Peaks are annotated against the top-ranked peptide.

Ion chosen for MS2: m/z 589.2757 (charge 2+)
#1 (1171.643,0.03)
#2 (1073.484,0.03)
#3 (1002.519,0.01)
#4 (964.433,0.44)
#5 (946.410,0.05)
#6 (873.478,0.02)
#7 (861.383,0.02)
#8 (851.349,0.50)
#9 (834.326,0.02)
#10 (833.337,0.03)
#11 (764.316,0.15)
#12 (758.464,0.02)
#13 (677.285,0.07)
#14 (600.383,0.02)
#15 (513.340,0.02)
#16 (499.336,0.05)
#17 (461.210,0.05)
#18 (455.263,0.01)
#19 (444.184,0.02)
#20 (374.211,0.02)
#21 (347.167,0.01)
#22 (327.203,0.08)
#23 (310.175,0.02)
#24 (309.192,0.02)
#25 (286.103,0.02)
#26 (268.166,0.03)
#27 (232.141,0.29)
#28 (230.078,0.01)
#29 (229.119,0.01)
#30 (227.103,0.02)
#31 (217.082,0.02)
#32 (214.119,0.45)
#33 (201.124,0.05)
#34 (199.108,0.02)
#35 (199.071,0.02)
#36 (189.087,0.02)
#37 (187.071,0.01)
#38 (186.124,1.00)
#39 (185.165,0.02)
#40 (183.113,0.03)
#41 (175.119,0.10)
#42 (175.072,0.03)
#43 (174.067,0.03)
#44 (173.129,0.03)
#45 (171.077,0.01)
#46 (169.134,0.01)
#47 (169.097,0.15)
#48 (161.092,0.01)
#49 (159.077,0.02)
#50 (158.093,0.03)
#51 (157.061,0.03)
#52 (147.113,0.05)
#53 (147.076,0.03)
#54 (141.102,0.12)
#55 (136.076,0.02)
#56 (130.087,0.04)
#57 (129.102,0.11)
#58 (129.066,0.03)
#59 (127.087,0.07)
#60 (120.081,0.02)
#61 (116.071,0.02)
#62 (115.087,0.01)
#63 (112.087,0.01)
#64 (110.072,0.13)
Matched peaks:
175.12: y1+
232.14: y2+
347.17: y3+
461.21: y4+
677.29: y6+
764.32: y7+
851.35: y8+
964.43: y9+
214.12: b2+
327.20: b3+
946.41: b9+
158.09: y1-NH3+
444.18: y4-NH3+
833.34: y8-H2O+
834.33: y8-NH3+
309.19: b3-H2O+
310.18: b3-NH3+
186.12: a2+
147.08: internal SS-CO
157.06: internal SS-H2O
173.13: internal IS-CO
175.07: internal SS
183.11: internal IS-H2O
189.09: internal SE-CO
199.07: internal SE-H2O
201.12: internal IS
217.08: internal SE
230.08: internal ND
112.09: R-NH3 immonium
Candidate peptides:
1. NVISSSENDGR (0.99)
Precursor mass error: -0.2 ppm; Share of listed intensity explained: 74%; Residues whose order the peaks leave open: N1-V2, S6-E7

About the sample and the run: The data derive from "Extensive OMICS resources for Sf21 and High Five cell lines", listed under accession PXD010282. The study covers Spodoptera frugiperda and Trichoplusia ni. Conditions of this sample: strain: Sf21; material: cells; extract: tryptic peptides, high pH reversed-phase prefractionated; method: MaxQuant Andromeda peak list, HCD FTMS. For digestion, trypsin was used. Note that fragments of known charge are reported as if singly charged.